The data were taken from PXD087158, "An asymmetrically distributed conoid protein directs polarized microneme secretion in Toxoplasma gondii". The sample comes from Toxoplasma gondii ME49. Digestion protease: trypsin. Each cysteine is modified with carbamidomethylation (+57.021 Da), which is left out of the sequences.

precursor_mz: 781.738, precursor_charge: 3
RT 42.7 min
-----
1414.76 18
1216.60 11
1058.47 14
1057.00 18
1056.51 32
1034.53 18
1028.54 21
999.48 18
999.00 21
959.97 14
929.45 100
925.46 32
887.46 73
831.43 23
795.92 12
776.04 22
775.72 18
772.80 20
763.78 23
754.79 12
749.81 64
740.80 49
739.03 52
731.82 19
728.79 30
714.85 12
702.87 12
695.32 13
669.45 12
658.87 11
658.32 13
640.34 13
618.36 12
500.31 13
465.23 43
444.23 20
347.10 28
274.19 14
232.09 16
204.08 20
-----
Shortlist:
- KPPTVVAYGDVSTVPHYEEVR (90%)
Mods: none
Chemical formula: C106H163N27O33
Measured neutral mass: 2342.192 Da
Order taken from the database: K1-D10, S12-V14, P15-E19, V20-R21
Peaks accounted for: 274.19: y_2 | 465.23: y_7 2+ | 929.45: y_7 | 1028.54: b_10 | 1216.60: y_10 | 1414.76: b_14